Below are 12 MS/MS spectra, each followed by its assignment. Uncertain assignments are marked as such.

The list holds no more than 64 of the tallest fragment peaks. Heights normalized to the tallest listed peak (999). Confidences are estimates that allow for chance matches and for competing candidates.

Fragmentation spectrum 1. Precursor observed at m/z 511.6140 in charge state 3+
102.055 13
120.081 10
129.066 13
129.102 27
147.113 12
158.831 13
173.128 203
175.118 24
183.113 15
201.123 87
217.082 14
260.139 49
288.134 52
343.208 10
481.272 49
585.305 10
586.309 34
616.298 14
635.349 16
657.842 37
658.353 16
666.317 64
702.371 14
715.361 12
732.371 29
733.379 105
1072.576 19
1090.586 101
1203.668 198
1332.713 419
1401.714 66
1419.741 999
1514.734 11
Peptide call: ISELETEVTSLRR (confidence 99%)
Mods: none
Calculated monoisotopic mass: 1531.8206 Da
Mass error: -0.3 ppm
Species: Homo sapiens
Observed mass: 1531.820 Da
Identified fragments: [(102.055, "immonium E"), (173.128, "a2"), (175.118, "y1"), (183.113, "b2-H2O"), (201.123, "b2"), (217.082, "internal-SE"), (481.272, "y8(2+)"), (1072.576, "y9-H2O"), (1090.586, "y9"), (1203.668, "y10"), (1332.713, "y11"), (1419.741, "y12")]

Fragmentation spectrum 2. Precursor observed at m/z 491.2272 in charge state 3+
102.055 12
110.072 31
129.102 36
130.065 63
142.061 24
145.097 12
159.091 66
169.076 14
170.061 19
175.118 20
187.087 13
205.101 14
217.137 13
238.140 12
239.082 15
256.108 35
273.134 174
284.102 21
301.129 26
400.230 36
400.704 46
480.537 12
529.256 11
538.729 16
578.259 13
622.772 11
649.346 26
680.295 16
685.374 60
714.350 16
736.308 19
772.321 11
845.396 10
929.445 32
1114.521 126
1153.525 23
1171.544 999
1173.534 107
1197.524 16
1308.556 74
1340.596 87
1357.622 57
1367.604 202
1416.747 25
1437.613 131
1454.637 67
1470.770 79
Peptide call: NWGGQEDREPAGR (confidence 99%)
Mods: none
Calculated monoisotopic mass: 1470.6600 Da
Mass error: -0.2 ppm
Species: Homo sapiens
Observed mass: 1470.660 Da
Identified fragments: [(102.055, "immonium E"), (159.091, "immonium W"), (175.118, "y1"), (273.134, "a2"), (284.102, "b2-NH3"), (301.129, "b2"), (400.230, "y4"), (400.704, "y7(2+)"), (529.256, "y9(2+)"), (685.374, "y6"), (929.445, "y8"), (1114.521, "y10"), (1153.525, "y11-H2O"), (1171.544, "y11"), (1340.596, "y12-NH3"), (1357.622, "y12")]

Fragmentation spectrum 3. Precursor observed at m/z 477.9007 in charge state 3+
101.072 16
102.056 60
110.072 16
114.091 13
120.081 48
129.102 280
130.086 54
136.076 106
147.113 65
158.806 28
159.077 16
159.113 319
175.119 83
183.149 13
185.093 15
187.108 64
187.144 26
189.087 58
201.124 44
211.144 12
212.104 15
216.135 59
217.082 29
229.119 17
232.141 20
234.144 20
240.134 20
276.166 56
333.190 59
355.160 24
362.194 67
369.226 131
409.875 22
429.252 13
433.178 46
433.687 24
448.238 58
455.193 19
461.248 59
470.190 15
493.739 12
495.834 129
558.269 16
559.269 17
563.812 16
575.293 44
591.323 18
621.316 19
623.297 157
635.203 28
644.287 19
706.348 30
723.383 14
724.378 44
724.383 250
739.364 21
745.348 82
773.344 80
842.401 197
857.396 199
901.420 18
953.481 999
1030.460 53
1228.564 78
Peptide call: SVSKEYYNQTGR (confidence 99%)
Mods: none
Calculated monoisotopic mass: 1430.6790 Da
Mass error: +0.9 ppm
Species: Homo sapiens
Observed mass: 1430.680 Da
Identified fragments: [(101.072, "immonium Q"), (102.056, "immonium E"), (136.076, "immonium Y"), (159.113, "a2"), (175.119, "y1"), (187.108, "b2"), (232.141, "y2"), (333.190, "y3"), (461.248, "y4"), (558.269, "y5-NH3"), (575.293, "y5"), (623.297, "y10(2+)"), (857.396, "b7"), (901.420, "y7"), (1030.460, "y8"), (1228.564, "y10-NH3")]

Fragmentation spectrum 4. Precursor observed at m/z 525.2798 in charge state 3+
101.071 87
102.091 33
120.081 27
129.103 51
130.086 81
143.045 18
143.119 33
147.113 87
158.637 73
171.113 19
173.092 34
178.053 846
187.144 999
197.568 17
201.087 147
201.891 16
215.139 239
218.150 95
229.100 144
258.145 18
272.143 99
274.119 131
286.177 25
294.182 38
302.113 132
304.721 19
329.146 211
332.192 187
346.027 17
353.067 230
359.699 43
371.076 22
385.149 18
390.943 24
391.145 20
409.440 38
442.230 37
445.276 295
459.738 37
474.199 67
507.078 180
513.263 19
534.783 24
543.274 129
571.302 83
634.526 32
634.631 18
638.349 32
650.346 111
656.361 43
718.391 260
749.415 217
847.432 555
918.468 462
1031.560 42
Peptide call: RPASMLNWTTLQR (confidence 35%); alternatively FDPNERYLHLAAK (confidence 20%)
Another sequence also explains some of the peaks.
Observed mass: 1572.818 Da
Identified fragments, taking the likeliest candidate: [(101.071, "immonium Q"), (272.143, "b5(2+)"), (459.738, "y7(2+)"), (543.274, "b5"), (638.349, "b6-H2O"), (656.361, "b6"), (918.468, "y7"), (1031.560, "y8")]

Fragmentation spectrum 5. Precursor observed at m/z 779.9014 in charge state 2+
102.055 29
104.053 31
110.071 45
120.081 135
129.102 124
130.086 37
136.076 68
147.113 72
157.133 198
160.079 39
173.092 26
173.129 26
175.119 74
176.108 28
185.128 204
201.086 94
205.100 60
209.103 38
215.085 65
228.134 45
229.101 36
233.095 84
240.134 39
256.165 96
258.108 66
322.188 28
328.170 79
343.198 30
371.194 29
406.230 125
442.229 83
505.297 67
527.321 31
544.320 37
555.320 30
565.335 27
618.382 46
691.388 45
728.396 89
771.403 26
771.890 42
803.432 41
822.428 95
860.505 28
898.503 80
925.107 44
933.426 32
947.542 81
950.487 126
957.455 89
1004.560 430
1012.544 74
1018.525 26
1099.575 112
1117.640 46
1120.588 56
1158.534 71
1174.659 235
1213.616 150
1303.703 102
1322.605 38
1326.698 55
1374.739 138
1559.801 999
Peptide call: MTLNSNGIYTGFIK (confidence 99%)
Mods: none
Calculated monoisotopic mass: 1557.7861 Da
Mass error: +1.4 ppm
Species: Homo sapiens
Observed mass: 1557.788 Da
Identified fragments: [(104.053, "immonium M"), (120.081, "immonium F"), (129.102, "y1-H2O"), (130.086, "y1-NH3"), (136.076, "immonium Y"), (147.113, "y1"), (205.100, "a2"), (215.085, "b2-H2O"), (233.095, "b2"), (328.170, "b3-H2O"), (565.335, "y5"), (728.396, "y6"), (898.503, "y8"), (1012.544, "y9"), (1099.575, "y10"), (1213.616, "y11"), (1326.698, "y12")]

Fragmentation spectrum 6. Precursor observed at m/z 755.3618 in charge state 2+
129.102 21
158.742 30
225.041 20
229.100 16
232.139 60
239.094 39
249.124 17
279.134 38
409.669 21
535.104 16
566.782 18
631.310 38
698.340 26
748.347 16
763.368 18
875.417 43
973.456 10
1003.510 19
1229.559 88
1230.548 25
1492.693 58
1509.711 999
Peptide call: TFEEKQGTEIDGR (confidence 90%)
Mods: none
Calculated monoisotopic mass: 1508.7107 Da
Mass error: -1.1 ppm
Species: Homo sapiens
Observed mass: 1508.709 Da
Identified fragments: [(232.139, "y2"), (249.124, "b2"), (566.782, "y10(2+)"), (631.310, "y11(2+)"), (763.368, "b6"), (875.417, "y8"), (1003.510, "y9"), (1509.711, "p")]

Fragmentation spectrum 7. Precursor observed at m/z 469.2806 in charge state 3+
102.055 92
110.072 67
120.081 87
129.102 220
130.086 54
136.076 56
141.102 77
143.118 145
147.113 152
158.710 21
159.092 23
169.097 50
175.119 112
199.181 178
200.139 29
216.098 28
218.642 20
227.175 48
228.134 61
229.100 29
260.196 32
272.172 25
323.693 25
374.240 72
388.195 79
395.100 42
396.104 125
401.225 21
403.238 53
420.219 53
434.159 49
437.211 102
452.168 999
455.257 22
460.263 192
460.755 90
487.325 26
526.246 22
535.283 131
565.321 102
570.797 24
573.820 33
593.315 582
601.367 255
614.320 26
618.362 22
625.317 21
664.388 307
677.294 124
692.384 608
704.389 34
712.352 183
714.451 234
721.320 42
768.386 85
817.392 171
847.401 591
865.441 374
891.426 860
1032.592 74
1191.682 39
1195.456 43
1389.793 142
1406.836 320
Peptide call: GIRHEVININLK (confidence 99%)
Mods: none
Calculated monoisotopic mass: 1404.8201 Da
Mass error: -0.1 ppm
Species: Homo sapiens
Observed mass: 1404.820 Da
Identified fragments: [(102.055, "immonium E"), (110.072, "immonium H"), (129.102, "y1-H2O"), (130.086, "y1-NH3"), (143.118, "a2"), (147.113, "y1"), (260.196, "y2"), (374.240, "y3"), (403.238, "b7(2+)"), (460.263, "b8(2+)"), (487.325, "y4"), (565.321, "a5"), (573.820, "b10(2+)"), (593.315, "b5"), (601.367, "y5"), (618.362, "y10(2+)"), (664.388, "a6"), (692.384, "b6"), (714.451, "y6"), (1032.592, "b9")]

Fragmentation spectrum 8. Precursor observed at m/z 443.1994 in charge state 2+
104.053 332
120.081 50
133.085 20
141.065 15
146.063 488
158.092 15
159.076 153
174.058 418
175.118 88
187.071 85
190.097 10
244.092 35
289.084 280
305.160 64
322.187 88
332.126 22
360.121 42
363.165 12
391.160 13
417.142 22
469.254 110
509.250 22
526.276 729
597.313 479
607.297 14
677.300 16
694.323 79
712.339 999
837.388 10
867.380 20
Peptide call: (ac)-MDAGFFR (confidence 99%)
Mods: acetylation on the N-terminus
Calculated monoisotopic mass: 884.3851 Da
Mass error: -0.9 ppm
Species: Homo sapiens
Observed mass: 884.384 Da
Identified fragments: [(104.053, "immonium M"), (120.081, "immonium F"), (146.063, "a1"), (158.092, "y1-NH3"), (159.076, "internal-DA-CO"), (174.058, "b1"), (175.118, "y1"), (187.071, "internal-DA"), (244.092, "internal-DAG"), (289.084, "b2"), (305.160, "y2-NH3"), (322.187, "y2"), (332.126, "a3"), (360.121, "b3"), (391.160, "internal-DAGF"), (417.142, "b4"), (469.254, "y3"), (509.250, "y4-NH3"), (526.276, "y4"), (597.313, "y5"), (694.323, "y6-H2O"), (712.339, "y6")]

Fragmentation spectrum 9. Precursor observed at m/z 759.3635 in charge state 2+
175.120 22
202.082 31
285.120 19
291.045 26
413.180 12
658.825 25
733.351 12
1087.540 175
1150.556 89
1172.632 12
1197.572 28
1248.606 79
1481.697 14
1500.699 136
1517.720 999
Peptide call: NSTQPEKESNLDR (confidence 90%)
Mods: none
Calculated monoisotopic mass: 1516.7118 Da
Mass error: +0.5 ppm
Species: Homo sapiens
Observed mass: 1516.712 Da
Identified fragments: [(175.120, "y1"), (202.082, "b2"), (285.120, "b3-H2O"), (413.180, "b4-H2O"), (658.825, "y11(2+)"), (733.351, "y6"), (1087.540, "y9"), (1517.720, "p")]

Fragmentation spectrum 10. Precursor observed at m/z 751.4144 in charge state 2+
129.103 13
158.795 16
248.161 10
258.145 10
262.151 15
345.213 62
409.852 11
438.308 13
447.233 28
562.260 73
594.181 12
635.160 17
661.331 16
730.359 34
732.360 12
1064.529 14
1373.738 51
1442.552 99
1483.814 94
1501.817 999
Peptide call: KPLQVKDESSAATK (confidence 55%)
Observed mass: 1500.814 Da
Identified fragments: [(129.103, "y1-H2O"), (248.161, "y2"), (1373.738, "y13"), (1501.817, "p")]

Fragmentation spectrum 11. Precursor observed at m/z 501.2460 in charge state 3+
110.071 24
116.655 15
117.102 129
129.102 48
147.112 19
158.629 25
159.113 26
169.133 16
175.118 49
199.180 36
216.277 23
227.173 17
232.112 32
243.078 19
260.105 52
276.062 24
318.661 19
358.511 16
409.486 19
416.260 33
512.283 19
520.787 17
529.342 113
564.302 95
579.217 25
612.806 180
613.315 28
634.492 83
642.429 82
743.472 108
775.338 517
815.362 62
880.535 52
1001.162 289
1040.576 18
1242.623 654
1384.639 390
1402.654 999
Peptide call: VC(cam)DSC(cam)HTLLLQR (confidence 99%)
Mods: carbamidomethylation on C2 and carbamidomethylation on C5
Calculated monoisotopic mass: 1500.7177 Da
Mass error: -1.0 ppm
Species: Homo sapiens
Observed mass: 1500.716 Da
Identified fragments: [(110.071, "immonium H"), (175.118, "y1"), (199.180, "internal-LL-CO"), (227.173, "internal-LL"), (232.112, "a2"), (260.105, "b2"), (276.062, "internal-C(cam)D"), (416.260, "y3"), (520.787, "y8(2+)"), (529.342, "y4"), (564.302, "y9(2+)"), (612.806, "y10-H2O(2+)"), (642.429, "y5"), (743.472, "y6"), (880.535, "y7"), (1242.623, "y10"), (1384.639, "y11-H2O"), (1402.654, "y11")]

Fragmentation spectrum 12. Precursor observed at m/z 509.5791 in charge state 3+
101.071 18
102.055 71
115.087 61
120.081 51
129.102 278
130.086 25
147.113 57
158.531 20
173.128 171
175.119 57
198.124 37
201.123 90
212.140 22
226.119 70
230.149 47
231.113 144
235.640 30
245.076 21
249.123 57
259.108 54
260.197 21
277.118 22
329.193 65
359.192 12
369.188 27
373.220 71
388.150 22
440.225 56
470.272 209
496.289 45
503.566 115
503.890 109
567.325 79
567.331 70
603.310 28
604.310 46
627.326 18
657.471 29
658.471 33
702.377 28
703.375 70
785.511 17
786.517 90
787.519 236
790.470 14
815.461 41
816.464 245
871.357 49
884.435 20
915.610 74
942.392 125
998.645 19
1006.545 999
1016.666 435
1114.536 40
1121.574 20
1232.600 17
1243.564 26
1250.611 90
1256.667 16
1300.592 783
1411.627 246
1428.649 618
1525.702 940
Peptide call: EFEDPRDAPPPTR (confidence 99%)
Mods: none
Calculated monoisotopic mass: 1525.7161 Da
Mass error: -0.4 ppm
Species: Homo sapiens
Observed mass: 1525.715 Da
Identified fragments: [(102.055, "a1"), (120.081, "immonium F"), (175.119, "y1"), (235.640, "y4(2+)"), (249.123, "a2"), (259.108, "b2-H2O"), (277.118, "b2"), (369.188, "internal-DPR"), (373.220, "y3"), (388.150, "b3-H2O"), (440.225, "internal-PRDA"), (470.272, "y4"), (567.325, "y5"), (871.357, "b7-H2O"), (942.392, "b8-H2O"), (1006.545, "y9"), (1121.574, "y10"), (1232.600, "y11-H2O"), (1250.611, "y11")]

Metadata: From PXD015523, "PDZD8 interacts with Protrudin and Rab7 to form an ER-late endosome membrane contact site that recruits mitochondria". The biological source of the sample is Homo sapiens. The study identifies interaction partners of the ER protein PDZD8 and of Protrudin (ZFYVE27) to characterise an ER–late endosome membrane contact site. Endogenous proteins were immunoprecipitated from crosslinked HCT116 cells with anti-PDZD8 or anti-Protrudin antibodies, or without antibody as control, in three biological replicates each, and analysed by label-free mass spectrometry. The protease used was trypsin. The mass spectrometer used for acquisition was Q Exactive Plus. Where isotope peaks gave a fragment's charge, it was converted to its singly charged m/z.